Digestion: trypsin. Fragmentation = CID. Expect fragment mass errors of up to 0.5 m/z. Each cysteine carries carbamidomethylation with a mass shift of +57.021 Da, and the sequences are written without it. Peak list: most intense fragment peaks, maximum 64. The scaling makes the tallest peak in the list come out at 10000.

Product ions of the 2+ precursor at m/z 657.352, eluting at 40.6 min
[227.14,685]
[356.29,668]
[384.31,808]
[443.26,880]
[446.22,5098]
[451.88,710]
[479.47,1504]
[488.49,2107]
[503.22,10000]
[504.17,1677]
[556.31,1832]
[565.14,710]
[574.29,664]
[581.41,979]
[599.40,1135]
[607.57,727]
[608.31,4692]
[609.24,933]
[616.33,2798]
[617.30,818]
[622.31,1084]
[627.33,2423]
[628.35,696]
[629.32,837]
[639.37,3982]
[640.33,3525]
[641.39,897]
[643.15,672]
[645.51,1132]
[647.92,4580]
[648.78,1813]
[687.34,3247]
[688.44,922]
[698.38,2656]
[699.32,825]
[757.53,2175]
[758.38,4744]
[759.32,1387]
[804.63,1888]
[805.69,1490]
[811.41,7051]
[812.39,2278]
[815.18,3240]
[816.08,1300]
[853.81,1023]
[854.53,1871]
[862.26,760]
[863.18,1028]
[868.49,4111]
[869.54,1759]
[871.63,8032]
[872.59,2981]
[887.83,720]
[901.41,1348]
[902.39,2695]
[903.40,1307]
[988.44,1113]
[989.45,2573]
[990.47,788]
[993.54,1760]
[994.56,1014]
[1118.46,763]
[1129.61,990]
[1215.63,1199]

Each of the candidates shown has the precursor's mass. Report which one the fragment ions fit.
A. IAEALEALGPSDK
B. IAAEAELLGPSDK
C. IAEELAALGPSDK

Answer: C
b and y ions that find a matching peak: 11 for A, 8 for B and 14 for C.

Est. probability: 0.99
Ion assignments: b4 at 443.26, y4 at 446.22, y5 at 503.22, y5 M+1 at 504.17, b5 at 556.31, y6 at 616.33, y6 M+1 at 617.30, b6 at 627.33, b6 M+1 at 628.35, prec-H2O^2+ at 647.92, y7 at 687.34, y7 M+1 at 688.44, b7 at 698.38, b7 M+1 at 699.32, y8 at 758.38, y8 M+1 at 759.32, b8 at 811.41, b8 M+1 at 812.39, b9 at 868.49, b9 M+1 at 869.54, y9 at 871.63, y9 M+1 at 872.59, y11 at 1129.61